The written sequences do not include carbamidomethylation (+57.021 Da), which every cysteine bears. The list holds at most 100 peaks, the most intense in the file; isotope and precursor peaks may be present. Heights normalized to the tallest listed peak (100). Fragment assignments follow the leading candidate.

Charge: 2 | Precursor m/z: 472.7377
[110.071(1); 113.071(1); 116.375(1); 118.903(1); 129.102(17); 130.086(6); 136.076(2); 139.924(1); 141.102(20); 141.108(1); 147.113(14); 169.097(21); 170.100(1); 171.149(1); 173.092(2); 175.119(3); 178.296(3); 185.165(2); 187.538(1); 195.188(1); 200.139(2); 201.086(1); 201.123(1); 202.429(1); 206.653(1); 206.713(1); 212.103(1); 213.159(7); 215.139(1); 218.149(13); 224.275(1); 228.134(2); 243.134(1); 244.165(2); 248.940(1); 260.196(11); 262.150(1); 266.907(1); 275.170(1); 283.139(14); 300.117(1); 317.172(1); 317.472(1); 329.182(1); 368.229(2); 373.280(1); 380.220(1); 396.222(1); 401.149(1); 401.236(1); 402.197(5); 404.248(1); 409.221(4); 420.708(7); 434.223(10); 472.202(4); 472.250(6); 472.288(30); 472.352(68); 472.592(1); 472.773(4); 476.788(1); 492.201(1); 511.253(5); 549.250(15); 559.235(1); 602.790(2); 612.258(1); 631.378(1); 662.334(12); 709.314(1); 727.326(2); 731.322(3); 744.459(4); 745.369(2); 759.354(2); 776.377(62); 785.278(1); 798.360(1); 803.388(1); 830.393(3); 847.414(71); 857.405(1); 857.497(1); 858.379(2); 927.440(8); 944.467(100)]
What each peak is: 147.113 -> y1 +K, 218.149 -> y2 +A, 434.223 -> y4 +SE, 549.250 -> y5 +D, 662.334 -> y6 +L, 776.377 -> y7 +N, 847.414 -> y8 +A, 169.097 -> b2 +PA, 283.139 -> b3 +N, 396.222 -> b4 +L, 511.253 -> b5 +D, 727.326 -> b7 +SE, 798.360 -> b8 +A, 129.102 -> y1-H2O, 130.086 -> y1-NH3, 200.139 -> y2-H2O, 201.123 -> y2-NH3, 329.182 -> y3-H2O, 759.354 -> y7-NH3, 830.393 -> y8-NH3, 709.314 -> b7-H2O, 141.102 -> a2, 368.229 -> a4, 944.467 -> p, 173.092 -> EA-CO internal, 201.086 -> EA internal, 228.134 -> NL internal, 170.100 -> b2 13C
Peptide: PANLDSEAK (99%)
Modifications: none
Calculated monoisotopic mass: 943.4611 Da

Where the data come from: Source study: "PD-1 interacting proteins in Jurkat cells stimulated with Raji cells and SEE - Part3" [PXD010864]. Taxonomy: Homo sapiens. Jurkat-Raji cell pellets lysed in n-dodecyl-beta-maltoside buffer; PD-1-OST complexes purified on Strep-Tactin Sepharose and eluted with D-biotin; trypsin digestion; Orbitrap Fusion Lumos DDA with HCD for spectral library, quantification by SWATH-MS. Recorded for this sample: strain: Jurkat T cells with Raji B cells; material: cell lysate; extract: Strep-Tactin affinity purification of PD-1 complexes. enzyme=trypsin. Instrument | Orbitrap Fusion Lumos. Processing: isotope clusters collapsed and converted to charge 1; other peaks left as measured.